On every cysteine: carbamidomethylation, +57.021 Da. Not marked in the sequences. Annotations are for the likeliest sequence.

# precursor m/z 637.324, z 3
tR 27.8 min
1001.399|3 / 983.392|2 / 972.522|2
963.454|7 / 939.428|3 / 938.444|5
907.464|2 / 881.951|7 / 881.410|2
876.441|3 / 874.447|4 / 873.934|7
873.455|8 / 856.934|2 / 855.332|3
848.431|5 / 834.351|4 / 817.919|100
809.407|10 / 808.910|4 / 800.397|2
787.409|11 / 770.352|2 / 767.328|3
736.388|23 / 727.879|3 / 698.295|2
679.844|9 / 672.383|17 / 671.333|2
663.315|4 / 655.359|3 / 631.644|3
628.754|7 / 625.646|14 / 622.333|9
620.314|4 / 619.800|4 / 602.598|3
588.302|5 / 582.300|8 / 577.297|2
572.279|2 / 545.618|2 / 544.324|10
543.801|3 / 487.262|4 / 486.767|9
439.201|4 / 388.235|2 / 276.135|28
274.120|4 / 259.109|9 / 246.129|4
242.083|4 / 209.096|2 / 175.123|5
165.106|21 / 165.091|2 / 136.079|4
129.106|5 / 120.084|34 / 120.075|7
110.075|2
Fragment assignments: 175.123 [y1 +R]; 388.235 [y3 +NV]; 544.324 [y5 +GV]; 672.383 [y6 +Q]; 787.409 [y7 +D]; 972.522 [y9 +GK]; 486.767 [y9²⁺]; 622.333 [y11²⁺ +RD]; 679.844 [y12²⁺ +D]; 736.388 [y13²⁺ +I]; 817.919 [y14²⁺ +Y]; 545.618 [y14³⁺]; 881.951 [y15²⁺ +Q]; 588.302 [y15³⁺]; 276.135 [b2 +FQ]; 439.201 [b3 +Y]; 938.444 [b7]; 619.800 [b10²⁺ +GKD]; 655.359 [y6-NH3]; 671.333 [y12-NH3²⁺]; 727.879 [y13-NH3²⁺]; 808.910 [y14-H2O²⁺]; 809.407 [y14-NH3²⁺]; 259.109 [b2-NH3]; 631.644 [p-NH3³⁺]
Candidates, best first:
* FQYIDRDGKDQGVNVR (confident)
Cleavages seen: 11 of 15
Protein: Epsin-3 (EPN3, Q9H201)
Position in protein: 109-124
Organism: Homo sapiens
Observed mass: 1908.950 Da
Order not fixed by the main ion series: R6-D7, G8-K9, G12-V13, N14-V15

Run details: Sample species: Homo sapiens. Fragmentation mode: HCD.